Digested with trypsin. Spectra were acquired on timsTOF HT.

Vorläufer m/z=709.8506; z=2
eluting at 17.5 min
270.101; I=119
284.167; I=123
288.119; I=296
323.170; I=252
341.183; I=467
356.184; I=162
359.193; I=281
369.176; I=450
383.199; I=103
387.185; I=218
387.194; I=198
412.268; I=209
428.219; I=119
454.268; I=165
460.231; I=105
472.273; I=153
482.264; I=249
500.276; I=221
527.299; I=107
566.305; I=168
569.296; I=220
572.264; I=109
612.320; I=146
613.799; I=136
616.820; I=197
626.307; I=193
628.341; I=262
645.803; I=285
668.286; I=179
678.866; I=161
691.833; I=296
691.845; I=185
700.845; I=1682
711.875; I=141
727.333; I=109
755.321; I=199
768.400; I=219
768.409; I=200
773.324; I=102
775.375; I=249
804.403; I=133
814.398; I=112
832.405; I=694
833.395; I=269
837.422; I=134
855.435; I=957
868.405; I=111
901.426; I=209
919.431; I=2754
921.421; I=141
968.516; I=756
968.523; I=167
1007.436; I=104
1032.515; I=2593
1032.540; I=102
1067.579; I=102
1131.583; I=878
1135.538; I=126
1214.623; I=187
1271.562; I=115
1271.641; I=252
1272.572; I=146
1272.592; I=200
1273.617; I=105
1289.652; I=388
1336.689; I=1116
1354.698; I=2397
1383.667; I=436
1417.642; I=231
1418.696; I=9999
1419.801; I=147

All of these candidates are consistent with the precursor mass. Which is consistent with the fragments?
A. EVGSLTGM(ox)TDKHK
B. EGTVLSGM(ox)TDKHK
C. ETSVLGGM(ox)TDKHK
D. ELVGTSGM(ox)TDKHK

B, i.e. EGTVLSGM(ox)TDKHK. Compare the matched b and y ions: 10 for A, 16 for B, 10 for C and 12 for D.

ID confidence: secure
Annotated peaks:
b3: 288.119
a4: 359.193
b4-H2O: 369.176
b4: 387.185
y3: 412.268
b5-H2O: 482.264
b5: 500.276
y4: 527.299
b6-H2O: 569.296
y11^2+: 616.820
b7-H2O: 626.307
y5: 628.341
precursor-H2O^2+: 700.845
y7-CH4SO: 768.400
y6: 775.375
y7-H2O: 814.398
y7: 832.405
y8-CH4SO: 855.435
y8-H2O: 901.426
y8: 919.431
y9-CH4SO: 968.516
b10: 1007.436
y9: 1032.515
y10-CH4SO: 1067.579
y10: 1131.583
b11: 1135.538
y11-H2O: 1214.623
y12-H2O: 1271.641
b12: 1272.592
y12: 1289.652
precursor: 1418.696